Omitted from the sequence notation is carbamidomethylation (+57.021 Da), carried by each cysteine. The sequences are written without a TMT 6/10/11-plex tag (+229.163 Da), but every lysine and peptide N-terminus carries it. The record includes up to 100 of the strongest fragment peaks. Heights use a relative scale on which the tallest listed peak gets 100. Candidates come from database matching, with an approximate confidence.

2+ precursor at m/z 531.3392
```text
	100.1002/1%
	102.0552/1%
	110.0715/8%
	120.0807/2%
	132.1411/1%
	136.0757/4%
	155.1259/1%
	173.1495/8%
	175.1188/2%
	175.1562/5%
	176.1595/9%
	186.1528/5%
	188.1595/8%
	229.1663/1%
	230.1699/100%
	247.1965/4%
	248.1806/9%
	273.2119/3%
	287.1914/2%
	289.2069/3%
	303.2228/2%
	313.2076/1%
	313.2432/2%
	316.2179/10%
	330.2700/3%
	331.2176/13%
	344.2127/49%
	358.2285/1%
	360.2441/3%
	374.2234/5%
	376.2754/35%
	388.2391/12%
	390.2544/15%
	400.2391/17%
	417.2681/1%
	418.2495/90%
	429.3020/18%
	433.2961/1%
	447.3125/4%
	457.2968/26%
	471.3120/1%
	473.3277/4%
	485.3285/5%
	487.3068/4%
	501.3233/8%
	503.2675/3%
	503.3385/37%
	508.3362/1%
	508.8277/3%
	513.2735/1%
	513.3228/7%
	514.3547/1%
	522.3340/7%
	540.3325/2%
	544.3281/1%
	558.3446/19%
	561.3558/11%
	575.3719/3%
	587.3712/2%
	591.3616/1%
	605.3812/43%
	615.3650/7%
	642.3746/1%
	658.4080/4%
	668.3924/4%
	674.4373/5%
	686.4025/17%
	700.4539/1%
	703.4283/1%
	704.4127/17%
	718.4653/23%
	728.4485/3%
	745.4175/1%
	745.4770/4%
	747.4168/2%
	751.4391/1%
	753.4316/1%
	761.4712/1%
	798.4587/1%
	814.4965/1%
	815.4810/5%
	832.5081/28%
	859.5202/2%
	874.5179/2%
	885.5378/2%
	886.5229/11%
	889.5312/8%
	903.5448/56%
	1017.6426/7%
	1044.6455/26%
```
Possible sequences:
  AVGSAAK, probability 75%
  AGVSAAK, probability 15%
Precursor neutral mass: 1060.664 Da
Peaks accounted for under the best match: 230.1699 = whole tag, 273.2119 = a1, 376.2754 = y1, 429.3020 = a3, 447.3125 = y2, 457.2968 = b3, 501.3233 = y3-NH3, 522.3340 = parent-H2O²⁺, 544.3281 = b4, 587.3712 = y4-H2O, 605.3812 = y4, 615.3650 = b5, 658.4080 = a6, 668.3924 = b6-H2O, 686.4025 = b6, 761.4712 = y6

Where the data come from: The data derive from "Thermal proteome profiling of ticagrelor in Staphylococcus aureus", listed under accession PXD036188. The sample analysed here came from Staphylococcus aureus. Recorded for this sample: tmt mix: ticagrelor doses and temperatures (2D thermal proteome profiling). Proteins were digested with trypsin. Instrument | Q Exactive.